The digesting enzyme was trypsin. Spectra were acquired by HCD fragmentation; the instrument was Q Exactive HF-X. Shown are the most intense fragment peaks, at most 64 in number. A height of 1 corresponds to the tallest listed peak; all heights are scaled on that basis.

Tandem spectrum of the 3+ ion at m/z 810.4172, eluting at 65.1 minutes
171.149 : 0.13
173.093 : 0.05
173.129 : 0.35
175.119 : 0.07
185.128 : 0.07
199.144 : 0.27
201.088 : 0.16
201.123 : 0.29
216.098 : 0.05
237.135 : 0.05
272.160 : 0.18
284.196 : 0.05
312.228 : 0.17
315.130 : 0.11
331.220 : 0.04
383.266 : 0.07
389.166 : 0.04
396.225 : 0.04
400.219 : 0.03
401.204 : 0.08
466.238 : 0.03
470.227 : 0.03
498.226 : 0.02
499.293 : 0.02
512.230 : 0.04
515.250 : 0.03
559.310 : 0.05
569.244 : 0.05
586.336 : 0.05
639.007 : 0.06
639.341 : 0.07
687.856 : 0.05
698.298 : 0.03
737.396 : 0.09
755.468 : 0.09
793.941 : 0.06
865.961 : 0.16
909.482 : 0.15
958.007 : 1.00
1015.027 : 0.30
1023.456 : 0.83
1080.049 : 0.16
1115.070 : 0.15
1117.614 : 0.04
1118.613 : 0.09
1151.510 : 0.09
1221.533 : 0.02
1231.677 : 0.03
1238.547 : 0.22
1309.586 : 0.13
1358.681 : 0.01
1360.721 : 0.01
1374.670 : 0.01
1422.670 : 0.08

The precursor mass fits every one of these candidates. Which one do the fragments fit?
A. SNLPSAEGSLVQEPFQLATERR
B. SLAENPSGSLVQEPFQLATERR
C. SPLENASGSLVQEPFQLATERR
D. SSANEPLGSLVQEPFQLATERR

(B)

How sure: firm, 99%
Explained peaks:
internal AT 173.093
a2+ 173.129
y1+ 175.119
internal LA 185.128
internal AE 201.088
b2+ 201.123
b3+ 272.160
internal AEN 315.130
y2+ 331.220
b4+ 401.204
b5-NH3+ 498.226
b5+ 515.250
y9++ 559.310
y11++ 687.856
y12++ 737.396
y13++ 793.941
y15++ 865.961
y16++ 909.482
y17++ 958.007
y18++ 1015.027
y20++ 1115.070
y9+ 1117.614
Looks chimeric with: VVLASQPDLECGFSR/2 at m/z 810.90, with b2+ 199.144, b3+ 312.228, b4+ 383.266, y4+ 466.238, y6+ 698.298, y9+ 1023.456, y10+ 1151.510, y11+ 1238.547, y12+ 1309.586, y13+ 1422.670